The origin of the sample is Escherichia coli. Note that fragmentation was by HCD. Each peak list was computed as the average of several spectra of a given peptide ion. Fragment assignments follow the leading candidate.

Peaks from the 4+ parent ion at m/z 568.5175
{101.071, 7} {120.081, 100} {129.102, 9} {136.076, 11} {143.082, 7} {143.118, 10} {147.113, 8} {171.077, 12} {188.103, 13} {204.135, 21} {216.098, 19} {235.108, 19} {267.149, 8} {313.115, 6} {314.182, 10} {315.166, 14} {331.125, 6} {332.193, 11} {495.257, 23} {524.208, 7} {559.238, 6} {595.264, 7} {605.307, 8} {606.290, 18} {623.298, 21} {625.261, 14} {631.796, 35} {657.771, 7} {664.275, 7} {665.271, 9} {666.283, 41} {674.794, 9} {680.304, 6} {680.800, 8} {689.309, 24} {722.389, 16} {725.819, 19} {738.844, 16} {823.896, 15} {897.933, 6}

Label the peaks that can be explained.
147.113 = y1 | 204.135 = y2 | 332.193 = y3 | 495.257 = y4 | 722.389 = y6 | 689.309 = y12 2+ | 738.844 = y13 2+ | 823.896 = y15 2+ | 216.098 = b2 | 331.125 = b3 | 625.261 = b5 | 129.102 = y1-H2O | 314.182 = y3-H2O | 315.166 = y3-NH3 | 606.290 = y5-NH3 | 680.304 = y12-H2O 2+ | 680.800 = y12-NH3 2+ | 313.115 = b3-H2O | 664.275 = b6-H2O | 188.103 = a2 | 101.071 = Imm-Q | 120.081 = Imm-F | 136.076 = Imm-Y

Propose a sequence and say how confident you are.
{"NTDFFGLVDGLNFAVQYQGK + a potassium ion in place of a proton (+37.956 Da) (site open)": 0.99}

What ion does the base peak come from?
m/z 120.081 corresponds to Imm-F, i.e. the immonium ion of phenylalanine.